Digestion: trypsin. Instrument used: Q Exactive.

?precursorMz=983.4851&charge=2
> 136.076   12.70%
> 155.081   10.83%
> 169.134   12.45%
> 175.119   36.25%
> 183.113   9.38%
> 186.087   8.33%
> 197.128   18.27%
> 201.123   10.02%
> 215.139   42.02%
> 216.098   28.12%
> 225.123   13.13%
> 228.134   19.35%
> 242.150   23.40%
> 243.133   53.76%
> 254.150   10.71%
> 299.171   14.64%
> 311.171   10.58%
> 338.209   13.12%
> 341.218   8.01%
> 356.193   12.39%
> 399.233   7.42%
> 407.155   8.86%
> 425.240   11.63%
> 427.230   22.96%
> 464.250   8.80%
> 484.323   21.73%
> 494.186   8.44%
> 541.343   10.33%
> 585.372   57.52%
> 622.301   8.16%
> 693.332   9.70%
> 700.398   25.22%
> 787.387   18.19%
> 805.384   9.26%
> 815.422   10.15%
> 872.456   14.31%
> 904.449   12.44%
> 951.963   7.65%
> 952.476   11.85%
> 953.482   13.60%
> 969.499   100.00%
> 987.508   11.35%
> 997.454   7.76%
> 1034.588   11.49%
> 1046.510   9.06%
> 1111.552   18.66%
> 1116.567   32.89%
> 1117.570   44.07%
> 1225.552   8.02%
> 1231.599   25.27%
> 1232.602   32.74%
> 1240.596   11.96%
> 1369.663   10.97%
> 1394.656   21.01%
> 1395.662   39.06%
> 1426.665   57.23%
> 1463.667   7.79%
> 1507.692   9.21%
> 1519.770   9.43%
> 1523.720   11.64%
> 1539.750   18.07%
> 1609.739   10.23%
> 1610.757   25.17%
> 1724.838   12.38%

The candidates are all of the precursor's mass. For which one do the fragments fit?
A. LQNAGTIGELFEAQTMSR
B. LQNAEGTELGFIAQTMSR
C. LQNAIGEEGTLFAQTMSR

Choose C, LQNAIGEEGTLFAQTMSR. Count the b and y ions that match: 9 for A, 10 for B and 14 for C.

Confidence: 99%
Ion assignments: y1 = 175.119; y5 = 622.301; y6 = 693.332; y8 = 953.482; y10 = 1111.552; y11 = 1240.596; y12 = 1369.663; y13 = 1426.665; y14 = 1539.750; y15 = 1610.757; y16 = 1724.838; b2 = 242.150; b3 = 356.193; b4 = 427.230; b2-NH3 = 225.123; a4 = 399.233; int. NAI = 299.171
Likely also present: ELLSQYDFPGDDTPIVR, charge 2, m/z 982.98; its peaks: b2 = 243.133; y4 = 484.323; y5 = 585.372; y6 = 700.398; y7 = 815.422; y9 = 969.499; y10 = 1116.567; y11 = 1231.599; y12 = 1394.656; y14 = 1609.739